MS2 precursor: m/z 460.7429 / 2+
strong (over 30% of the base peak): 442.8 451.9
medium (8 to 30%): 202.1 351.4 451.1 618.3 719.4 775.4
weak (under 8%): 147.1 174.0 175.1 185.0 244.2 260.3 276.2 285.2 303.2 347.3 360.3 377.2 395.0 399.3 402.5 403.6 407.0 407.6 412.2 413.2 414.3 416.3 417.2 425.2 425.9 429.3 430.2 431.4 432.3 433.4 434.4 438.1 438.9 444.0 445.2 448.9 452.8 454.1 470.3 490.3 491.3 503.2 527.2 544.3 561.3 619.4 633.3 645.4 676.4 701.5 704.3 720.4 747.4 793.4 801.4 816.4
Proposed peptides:
- NSTGALTTR [very strong]
PTMs: none; Elemental formula: C36H65N13O15; Calculated mass: 919.4723 Da; Precursor error: -1.2 ppm; Matched intensity: 47%; Bonds covered: 6 of 8; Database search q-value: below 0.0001; Precursor neutral mass: 919.471 Da
Marked peaks: b2 (202.1); y2 (276.2); b3-H2O (285.2); b3 (303.2); y7-H2O²⁺ (351.4); y3 (377.2); prec-H2O²⁺ (451.9); y4 (490.3); y4+i (491.3); b6-NH3 (527.2); y5 (561.3); y6 (618.3); y6+i (619.4); y7 (719.4); y7+i (720.4)

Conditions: Source organism: Magallana gigas. Recorded for this sample: material: gill mitochondria; extract: phosphoprotein-enriched mitochondrial proteins. The digesting enzyme was trypsin. Fragments were measured at unit resolution, so match them within 0.5 m/z.